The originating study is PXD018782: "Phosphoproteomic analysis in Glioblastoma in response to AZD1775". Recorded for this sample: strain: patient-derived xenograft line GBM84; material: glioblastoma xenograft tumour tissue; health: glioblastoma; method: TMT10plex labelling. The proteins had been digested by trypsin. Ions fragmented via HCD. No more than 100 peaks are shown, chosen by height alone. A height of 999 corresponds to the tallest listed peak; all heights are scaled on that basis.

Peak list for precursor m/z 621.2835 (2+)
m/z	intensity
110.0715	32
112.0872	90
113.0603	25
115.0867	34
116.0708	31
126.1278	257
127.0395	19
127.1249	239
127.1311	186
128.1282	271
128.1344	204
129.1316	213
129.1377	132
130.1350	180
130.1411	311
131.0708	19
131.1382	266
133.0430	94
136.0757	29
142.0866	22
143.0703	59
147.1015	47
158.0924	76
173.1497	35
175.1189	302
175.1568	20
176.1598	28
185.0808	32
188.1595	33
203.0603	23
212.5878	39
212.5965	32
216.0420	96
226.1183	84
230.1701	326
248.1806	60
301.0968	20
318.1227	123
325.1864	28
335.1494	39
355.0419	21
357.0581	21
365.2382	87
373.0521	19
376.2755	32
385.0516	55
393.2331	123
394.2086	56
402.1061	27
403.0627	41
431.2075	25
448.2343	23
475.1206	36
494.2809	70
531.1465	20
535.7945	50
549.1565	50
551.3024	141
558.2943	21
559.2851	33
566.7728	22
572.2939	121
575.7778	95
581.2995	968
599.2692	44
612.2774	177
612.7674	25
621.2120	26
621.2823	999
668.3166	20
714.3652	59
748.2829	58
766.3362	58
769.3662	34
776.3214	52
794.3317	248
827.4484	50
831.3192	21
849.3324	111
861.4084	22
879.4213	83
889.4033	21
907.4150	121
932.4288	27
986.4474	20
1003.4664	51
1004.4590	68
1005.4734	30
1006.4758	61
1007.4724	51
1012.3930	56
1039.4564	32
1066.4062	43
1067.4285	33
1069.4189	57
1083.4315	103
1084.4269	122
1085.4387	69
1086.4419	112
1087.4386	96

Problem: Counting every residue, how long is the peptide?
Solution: 7 residues long.

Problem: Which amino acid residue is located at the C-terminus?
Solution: R, arginine.

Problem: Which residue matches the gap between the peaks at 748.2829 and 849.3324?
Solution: gap=101.0495; residue=threonine (T); residue mass=101.0477

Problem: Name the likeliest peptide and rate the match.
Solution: [TMT6plex]-YTGY[Phospho]LC[Carbamidomethyl]R
Est. probability: 99%

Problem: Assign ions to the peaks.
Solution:
112.0872  imm. R-NH3
126.1278  tag reporter
127.1249  tag reporter
127.1311  tag reporter
128.1282  tag reporter
128.1344  tag reporter
129.1316  tag reporter
129.1377  tag reporter
130.1350  tag reporter
130.1411  tag reporter
131.1382  tag reporter
133.0430  imm. C(cam)
136.0757  imm. Y
158.0924  y1-NH3
175.1189  y1
216.0420  imm. Y(ph)
230.1701  cleaved tag
318.1227  y2-NH3
335.1494  y2
365.2382  a1
393.2331  b1
402.1061  int(TGY[Phospho])
431.2075  y3-NH3
448.2343  y3
494.2809  b2
551.3024  b3
572.2939  precursor-H3PO4²⁺
612.2774  precursor-H2O²⁺
612.7674  precursor-NH3²⁺
621.2823  precursor²⁺
748.2829  y5
766.3362  a4
776.3214  b4-H2O
794.3317  b4
831.3192  y6-H2O
849.3324  y6
879.4213  a5
889.4033  b5-H2O
907.4150  b5